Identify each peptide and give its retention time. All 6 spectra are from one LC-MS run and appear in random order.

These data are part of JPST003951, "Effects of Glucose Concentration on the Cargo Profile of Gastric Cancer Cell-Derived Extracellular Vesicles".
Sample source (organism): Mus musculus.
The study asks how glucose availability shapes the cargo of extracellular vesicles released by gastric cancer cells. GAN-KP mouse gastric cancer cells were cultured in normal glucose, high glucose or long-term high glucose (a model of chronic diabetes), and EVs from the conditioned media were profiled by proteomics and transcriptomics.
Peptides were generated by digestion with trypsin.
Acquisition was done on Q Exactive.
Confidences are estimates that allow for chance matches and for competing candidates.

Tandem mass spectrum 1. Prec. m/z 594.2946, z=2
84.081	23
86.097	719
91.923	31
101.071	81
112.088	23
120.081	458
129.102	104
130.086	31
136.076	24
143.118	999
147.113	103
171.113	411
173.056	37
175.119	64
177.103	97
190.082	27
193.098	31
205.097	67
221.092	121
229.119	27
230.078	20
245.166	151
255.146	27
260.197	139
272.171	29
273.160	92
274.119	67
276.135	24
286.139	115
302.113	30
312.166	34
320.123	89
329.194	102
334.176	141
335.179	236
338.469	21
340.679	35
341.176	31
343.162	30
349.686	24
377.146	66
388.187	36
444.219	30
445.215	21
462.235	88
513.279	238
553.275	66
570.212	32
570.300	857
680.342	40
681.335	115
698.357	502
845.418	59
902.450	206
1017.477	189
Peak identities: 175.119 is y1 +R, 272.171 is y2 +P, 329.194 is y3 +G, 513.279 is y5 +PS, 570.300 is y6 +G, 698.357 is y7 +Q, 349.686 is y7²⁺, 902.450 is y9 +GF, 1017.477 is y10 +D, 171.113 is b2 +GL, 286.139 is b3 +D, 343.162 is b4 +G, 255.146 is y2-NH3, 312.166 is y3-NH3, 553.275 is y6-NH3, 680.342 is y7-H2O, 681.335 is y7-NH3, 340.679 is y7-H2O²⁺, 143.118 is a2, 173.056 is internal DG, 177.103 is internal GF-CO, 205.097 is internal GF, 229.119 is internal LD, 276.135 is internal FQ, 320.123 is internal DGF, 86.097 is immonium L/I, 101.071 is immonium Q, 112.088 is immonium R-NH3, 120.081 is immonium F
Hits:
  GLDGFQGPSGPR - 99%
RT: 23.2 min

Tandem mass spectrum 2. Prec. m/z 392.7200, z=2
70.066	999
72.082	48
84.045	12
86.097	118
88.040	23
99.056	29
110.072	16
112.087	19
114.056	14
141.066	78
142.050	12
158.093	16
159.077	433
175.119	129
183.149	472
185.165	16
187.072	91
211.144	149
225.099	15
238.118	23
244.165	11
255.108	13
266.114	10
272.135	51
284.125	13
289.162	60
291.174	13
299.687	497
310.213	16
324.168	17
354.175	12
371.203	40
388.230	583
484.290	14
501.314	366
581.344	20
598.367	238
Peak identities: 175.119 is y1 +R, 289.162 is y2 +N, 388.230 is y3 +V, 501.314 is y4 +I, 598.367 is y5 +P, 299.687 is y5²⁺, 187.072 is b2 +DA, 284.125 is b3 +P, 158.093 is y1-NH3, 272.135 is y2-NH3, 371.203 is y3-NH3, 484.290 is y4-NH3, 581.344 is y5-NH3, 291.174 is y5-NH3²⁺, 266.114 is b3-H2O, 88.040 is a1, 159.077 is a2, 183.149 is internal PI-CO, 211.144 is internal PI, 310.213 is internal PIV, 70.066 is immonium P, 72.082 is immonium V, 86.097 is immonium L/I, 112.087 is immonium R-NH3
Hits:
  DAPIVNR - 99%
RT: 9.9 min

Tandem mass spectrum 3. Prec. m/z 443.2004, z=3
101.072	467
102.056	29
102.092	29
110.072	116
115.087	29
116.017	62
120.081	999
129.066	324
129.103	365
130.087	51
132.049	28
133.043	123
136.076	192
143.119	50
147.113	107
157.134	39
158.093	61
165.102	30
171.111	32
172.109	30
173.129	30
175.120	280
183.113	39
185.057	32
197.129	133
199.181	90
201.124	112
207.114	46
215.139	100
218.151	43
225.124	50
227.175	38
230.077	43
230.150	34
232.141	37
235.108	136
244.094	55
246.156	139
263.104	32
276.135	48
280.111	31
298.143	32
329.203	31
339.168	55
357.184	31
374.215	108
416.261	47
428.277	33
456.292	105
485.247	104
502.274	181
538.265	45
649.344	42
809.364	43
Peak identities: 175.120 is y1 +R, 246.156 is y2 +A, 374.215 is y3 +Q, 502.274 is y4 +Q, 649.344 is y5 +F, 129.066 is b2 +GA, 244.094 is b3 +D, 158.093 is y1-NH3, 485.247 is y4-NH3, 101.072 is a2, 235.108 is internal DF-CO, 263.104 is internal DF, 276.135 is internal FQ, 120.081 is immonium F, 133.043 is immonium C(cam)
Hits:
  GADFQC[+57.0215]FQQAR - 99%
RT: 22.6 min

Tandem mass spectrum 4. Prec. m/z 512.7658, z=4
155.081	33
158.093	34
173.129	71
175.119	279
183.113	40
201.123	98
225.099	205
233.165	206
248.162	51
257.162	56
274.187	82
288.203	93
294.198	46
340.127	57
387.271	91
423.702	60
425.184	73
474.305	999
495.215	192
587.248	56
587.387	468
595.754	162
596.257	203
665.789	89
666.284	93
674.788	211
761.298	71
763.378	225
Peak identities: 175.119 is y1 +R, 274.187 is y2 +V, 387.271 is y3 +L, 474.305 is y4 +S, 587.387 is y5 +I, 294.198 is y5²⁺, 225.099 is b2 +SH, 340.127 is b3 +D, 495.215 is b8²⁺, 595.754 is b10²⁺ +SN, 674.788 is b12²⁺ +TG, 158.093 is y1-NH3, 257.162 is y2-NH3, 665.789 is b12-H2O²⁺, 173.129 is internal IS-CO, 183.113 is internal IS-H2O, 201.123 is internal IS, 596.257 is b10²⁺ 13C, 666.284 is b12-H2O²⁺ 13C
Hits:
  SHDHFHIDSNTGLISLVR - 99%
RT: 39.6 min

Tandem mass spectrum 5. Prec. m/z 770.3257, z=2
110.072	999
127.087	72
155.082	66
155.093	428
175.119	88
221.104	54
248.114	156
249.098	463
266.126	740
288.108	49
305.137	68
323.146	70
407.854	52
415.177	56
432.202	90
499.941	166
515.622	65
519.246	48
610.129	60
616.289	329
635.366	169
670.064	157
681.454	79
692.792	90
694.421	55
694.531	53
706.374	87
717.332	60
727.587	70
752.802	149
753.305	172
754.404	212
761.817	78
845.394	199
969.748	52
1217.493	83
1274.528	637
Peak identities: 175.119 is y1 +R, 432.202 is y3 +PC[+57.0215], 616.289 is y5 +PS, 717.332 is y6 +T, 845.394 is y7 +Q, 1217.493 is y10 +PC[+57.0215]D, 1274.528 is y11 +G, 266.126 is b2 +HQ, 323.146 is b3 +G, 415.177 is y3-NH3, 692.792 is y12-H2O²⁺, 248.114 is b2-H2O, 249.098 is b2-NH3, 305.137 is b3-H2O, 761.817 is parent-NH3²⁺, 127.087 is internal GP-CO, 155.082 is internal GP, 110.072 is immonium H
Hits:
  HQGPC[+57.0215]DQTPSPC[+57.0215]R - 99%
RT: 6.7 min

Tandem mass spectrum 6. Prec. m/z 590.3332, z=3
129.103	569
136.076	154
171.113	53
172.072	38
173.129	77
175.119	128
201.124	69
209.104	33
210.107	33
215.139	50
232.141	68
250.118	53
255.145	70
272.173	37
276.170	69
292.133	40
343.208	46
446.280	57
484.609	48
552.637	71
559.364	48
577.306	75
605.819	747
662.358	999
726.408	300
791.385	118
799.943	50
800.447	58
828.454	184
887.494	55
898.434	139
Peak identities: 175.119 is y1 +R, 272.173 is y2 +P, 343.208 is y3 +A, 898.434 is y9, 577.306 is y11²⁺ +VR, 605.819 is y12²⁺ +G, 662.358 is y13²⁺ +L, 726.408 is y14²⁺ +K, 484.609 is y14³⁺, 799.943 is y15²⁺ +F, 828.454 is y16²⁺ +G, 552.637 is y16³⁺, 171.113 is b2 +IG, 446.280 is b4 +FK, 559.364 is b5 +L, 255.145 is y2-NH3, 276.170 is internal FK, 800.447 is y15²⁺ 13C
Hits:
  IGFKLGVRPSQGGEAPR - 99%
RT: 24.1 min